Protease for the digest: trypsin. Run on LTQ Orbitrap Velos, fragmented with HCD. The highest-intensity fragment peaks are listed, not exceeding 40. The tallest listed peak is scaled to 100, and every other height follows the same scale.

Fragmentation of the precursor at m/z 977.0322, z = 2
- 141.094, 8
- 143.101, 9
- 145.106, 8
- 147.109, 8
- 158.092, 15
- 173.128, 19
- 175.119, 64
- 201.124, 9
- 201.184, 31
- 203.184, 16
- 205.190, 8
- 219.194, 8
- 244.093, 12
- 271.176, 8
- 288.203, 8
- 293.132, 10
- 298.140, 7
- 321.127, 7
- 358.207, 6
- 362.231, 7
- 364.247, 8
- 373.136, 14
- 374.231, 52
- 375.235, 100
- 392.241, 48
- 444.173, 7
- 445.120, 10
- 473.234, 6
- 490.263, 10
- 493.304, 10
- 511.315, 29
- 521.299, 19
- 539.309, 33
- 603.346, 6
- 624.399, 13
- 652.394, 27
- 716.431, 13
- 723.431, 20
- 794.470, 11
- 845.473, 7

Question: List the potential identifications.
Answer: [iTRAQ8plex]-SFLAAANEEILDSLR
Match confidence: high

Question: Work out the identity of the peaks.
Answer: {"y1-NH3": 158.092, "SL-CO internal": 173.128, "y1": 175.119, "SL internal": 201.124, "NE internal": 244.093, "y2-NH3": 271.176, "y2": 288.203, "y3-NH3": 358.207, "a1": 364.247, "NEE internal": 373.136, "y3": 375.235, "b1": 392.241, "ANEE internal": 444.173, "y4-NH3": 473.234, "y4": 490.263, "a2": 511.315, "b2-H2O": 521.299, "b2": 539.309, "y5": 603.346, "a3": 624.399, "b3": 652.394, "y6": 716.431, "b4": 723.431, "b5": 794.470, "y7": 845.473}

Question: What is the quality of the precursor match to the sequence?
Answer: The theoretical m/z is 977.0334, which gives an error of -1.2 ppm.

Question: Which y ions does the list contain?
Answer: y1, y2, y3, y4, y5, y6 and y7.

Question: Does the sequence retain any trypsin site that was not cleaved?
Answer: Zero missed sites.

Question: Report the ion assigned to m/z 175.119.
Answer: The peak at m/z 175.119 comes from y1, that is, the last residue (R), charge 1+.